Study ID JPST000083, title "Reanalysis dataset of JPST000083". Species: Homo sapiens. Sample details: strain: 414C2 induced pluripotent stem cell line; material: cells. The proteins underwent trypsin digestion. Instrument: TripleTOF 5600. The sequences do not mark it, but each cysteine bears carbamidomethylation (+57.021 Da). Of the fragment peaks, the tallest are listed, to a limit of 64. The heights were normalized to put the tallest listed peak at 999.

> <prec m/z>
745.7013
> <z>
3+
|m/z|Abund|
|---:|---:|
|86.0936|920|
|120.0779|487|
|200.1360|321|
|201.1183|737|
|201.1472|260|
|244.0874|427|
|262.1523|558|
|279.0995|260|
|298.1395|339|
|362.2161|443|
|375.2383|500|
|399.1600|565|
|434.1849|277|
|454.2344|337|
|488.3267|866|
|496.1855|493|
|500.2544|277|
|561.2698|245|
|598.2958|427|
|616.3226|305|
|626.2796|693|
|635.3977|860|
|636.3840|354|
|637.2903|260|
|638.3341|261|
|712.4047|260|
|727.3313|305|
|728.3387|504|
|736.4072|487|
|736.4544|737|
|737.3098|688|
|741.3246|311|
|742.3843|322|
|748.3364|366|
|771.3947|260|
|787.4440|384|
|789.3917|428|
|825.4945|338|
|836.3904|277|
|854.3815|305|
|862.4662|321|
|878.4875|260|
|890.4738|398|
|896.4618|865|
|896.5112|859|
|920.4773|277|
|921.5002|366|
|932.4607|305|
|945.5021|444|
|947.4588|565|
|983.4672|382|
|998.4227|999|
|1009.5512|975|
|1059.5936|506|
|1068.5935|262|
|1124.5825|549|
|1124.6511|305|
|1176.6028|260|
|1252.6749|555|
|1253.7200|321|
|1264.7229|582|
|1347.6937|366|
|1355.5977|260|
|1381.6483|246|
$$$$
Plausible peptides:
  EVPDGENLEQDLCTFLISR (90%)
Chemical formula: C95H151N25O35S | Monoisotopic mass: 2234.0525 Da | Backbone bonds with an ion: 8 of 18 | Order not fixed by the main ion series: E1-L8, E9-Q10, C13-T14, S18-R19
Marked peaks: 1009.5512 y8, 86.0936 imm L/I, 488.3267 y4, 896.4618 y7, 635.3977 y5, 626.2796 internal PDGENL, 262.1523 y2, 1124.5825 y9, 375.2383 y3, 120.0779 imm F, 854.3815 b8, 836.3904 b8-H2O